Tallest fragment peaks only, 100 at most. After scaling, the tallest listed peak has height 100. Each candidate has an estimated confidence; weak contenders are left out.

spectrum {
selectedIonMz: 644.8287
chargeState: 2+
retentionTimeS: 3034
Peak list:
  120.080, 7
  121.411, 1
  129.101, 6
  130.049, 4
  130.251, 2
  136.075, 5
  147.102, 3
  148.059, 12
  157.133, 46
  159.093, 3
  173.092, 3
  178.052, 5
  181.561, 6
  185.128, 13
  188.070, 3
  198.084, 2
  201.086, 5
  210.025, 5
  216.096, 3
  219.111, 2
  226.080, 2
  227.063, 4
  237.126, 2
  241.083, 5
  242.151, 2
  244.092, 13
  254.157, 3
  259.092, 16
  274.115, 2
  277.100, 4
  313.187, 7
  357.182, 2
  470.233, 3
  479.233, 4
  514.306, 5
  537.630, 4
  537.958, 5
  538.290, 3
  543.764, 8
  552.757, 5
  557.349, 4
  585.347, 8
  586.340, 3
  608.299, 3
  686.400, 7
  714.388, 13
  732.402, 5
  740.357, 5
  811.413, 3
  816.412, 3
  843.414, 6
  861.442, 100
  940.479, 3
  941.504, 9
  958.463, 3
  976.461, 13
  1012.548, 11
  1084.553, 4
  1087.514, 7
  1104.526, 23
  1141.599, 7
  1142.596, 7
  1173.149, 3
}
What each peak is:
* 148.059 = y1
* 277.100 = y2
* 608.299 = y5
* 861.442 = y7
* 976.461 = y8
* 1104.526 = y9
* 552.757 = y9++
* 185.128 = b2
* 313.187 = b3
* 941.504 = b8
* 1012.548 = b9
* 1141.599 = b10
* 130.049 = y1-H2O
* 259.092 = y2-H2O
* 958.463 = y8-H2O
* 1087.514 = y9-NH3
* 543.764 = y9-H2O++
* 157.133 = a2
* 173.092 = int. AE-CO
* 201.086 = int. AE
* 216.096 = int. QD-CO
* 219.111 = int. FA
* 242.151 = int. IQ
* 244.092 = int. QD
* 585.347 = int. PRLFA
* 714.388 = int. PRLFAE
* 120.080 = F immonium
* 1142.596 = b10 M+1
First choice: AIQDPRLFAEE 99%
PTMs: none | Elemental formula: C57H89N15O19 | Monoisotopic mass: 1287.6459 Da | Error: -2.4 ppm | Backbone bonds with an ion: 7 of 10 | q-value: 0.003 | Source protein: Polymeric immunoglobulin receptor (PIGR, P01833) | Measured neutral mass: 1287.643 Da

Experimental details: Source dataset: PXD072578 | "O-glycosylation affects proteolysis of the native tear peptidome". Species: Homo sapiens. The peptides were analyzed without enzymatic digestion. Tandem mass spectra were obtained on Orbitrap Eclipse by means of HCD fragmentation.